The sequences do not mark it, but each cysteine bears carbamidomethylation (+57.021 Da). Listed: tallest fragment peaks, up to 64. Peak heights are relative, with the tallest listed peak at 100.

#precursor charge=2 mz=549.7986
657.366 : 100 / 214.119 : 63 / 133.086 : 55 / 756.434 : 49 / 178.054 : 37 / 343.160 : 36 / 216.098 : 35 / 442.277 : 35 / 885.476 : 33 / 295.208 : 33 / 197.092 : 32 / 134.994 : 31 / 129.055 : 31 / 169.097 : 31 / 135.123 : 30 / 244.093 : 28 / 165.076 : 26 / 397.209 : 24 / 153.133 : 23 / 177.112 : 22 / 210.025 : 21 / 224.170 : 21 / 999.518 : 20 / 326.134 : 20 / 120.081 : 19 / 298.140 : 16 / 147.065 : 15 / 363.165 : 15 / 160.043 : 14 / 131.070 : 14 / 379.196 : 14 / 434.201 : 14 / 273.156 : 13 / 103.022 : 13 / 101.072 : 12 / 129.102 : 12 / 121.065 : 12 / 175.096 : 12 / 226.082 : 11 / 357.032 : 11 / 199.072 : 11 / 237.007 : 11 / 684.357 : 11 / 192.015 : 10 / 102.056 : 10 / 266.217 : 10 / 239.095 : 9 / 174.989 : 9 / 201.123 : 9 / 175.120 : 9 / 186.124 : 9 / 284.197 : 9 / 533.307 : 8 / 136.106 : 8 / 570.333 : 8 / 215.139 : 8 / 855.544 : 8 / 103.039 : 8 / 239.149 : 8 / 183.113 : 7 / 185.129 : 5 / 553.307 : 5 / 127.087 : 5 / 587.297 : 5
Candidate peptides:
  VNEVSQFAAK(+6), near certain, 99%
Mods: a heavy SILAC label on K10 | Formula: C42[13C]6H77N13O16 | Calculated mass: 1097.5813 Da | Intensity explained: 53% | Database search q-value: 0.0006 | From protein: Spectrin alpha chain, non-erythrocytic 1 (Sptan1, P16546) | Residues: 205-214 | Precursor neutral mass: 1097.583 Da | Residues whose order the peaks leave open: none
Identified fragments:
imm Q: 101.07
imm E: 102.06
imm F: 120.08
y1-18: 135.12
y1-17: 136.11
y1: 153.13
a2: 186.12
b2-17: 197.09
b2: 214.12
SQ internal: 216.10
y2: 224.17
NE-18 internal: 226.08
NE internal: 244.09
y3: 295.21
b3-17: 326.13
b3: 343.16
SQF internal: 363.17
SQFA internal: 434.20
y4: 442.28
y5-17: 553.31
y5: 570.33
y6: 657.37
y7: 756.43
y8: 885.48
y9: 999.52

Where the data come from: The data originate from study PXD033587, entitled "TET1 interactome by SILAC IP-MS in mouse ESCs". Sample organism: Mus musculus. Digestion protease: trypsin. Instrument: LTQ Orbitrap Velos; fragmentation: HCD.